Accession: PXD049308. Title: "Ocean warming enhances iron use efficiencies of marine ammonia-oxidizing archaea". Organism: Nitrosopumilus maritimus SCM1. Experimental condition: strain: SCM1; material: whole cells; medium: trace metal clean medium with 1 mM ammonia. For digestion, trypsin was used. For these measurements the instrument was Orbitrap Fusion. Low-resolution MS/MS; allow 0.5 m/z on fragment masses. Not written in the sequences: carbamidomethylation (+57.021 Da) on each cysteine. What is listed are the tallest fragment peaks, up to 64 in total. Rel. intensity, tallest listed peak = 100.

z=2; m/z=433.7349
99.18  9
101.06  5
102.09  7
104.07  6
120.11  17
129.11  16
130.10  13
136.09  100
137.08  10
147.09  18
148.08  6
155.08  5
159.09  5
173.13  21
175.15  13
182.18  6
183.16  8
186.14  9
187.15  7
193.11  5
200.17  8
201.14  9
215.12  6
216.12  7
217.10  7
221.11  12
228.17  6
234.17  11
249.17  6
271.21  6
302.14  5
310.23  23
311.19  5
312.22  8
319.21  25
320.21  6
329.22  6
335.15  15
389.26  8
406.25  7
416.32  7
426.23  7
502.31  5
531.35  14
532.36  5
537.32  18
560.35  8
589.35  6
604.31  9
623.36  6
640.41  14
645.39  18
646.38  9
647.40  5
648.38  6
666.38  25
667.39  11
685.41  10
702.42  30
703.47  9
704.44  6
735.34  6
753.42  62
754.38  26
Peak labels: 136.09 = immonium Y, 753.42 = y7, 702.42 = b7-H2O, 754.38 = y7+i, 666.38 = y6, 310.23 = y2, 173.13 = a2, 537.32 = y5, 147.09 = y1, 129.11 = y1-H2O, 667.39 = y6+i, 703.47 = b7-H2O+i, 201.14 = b2, 183.16 = b2-H2O, 312.22 = b3-H2O, 406.25 = y3-NH3, 426.23 = b5-H2O, 735.34 = y7-H2O, 648.38 = y6-H2O, 302.14 = a3
Peptide call: LSEGGLYK
Conf.: very strong
Theoretical neutral mass: 865.4545 Da
Matched intensity: 52%
Bonds covered: 5 of 7
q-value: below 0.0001
Protein's organism: Nitrosopumilus maritimus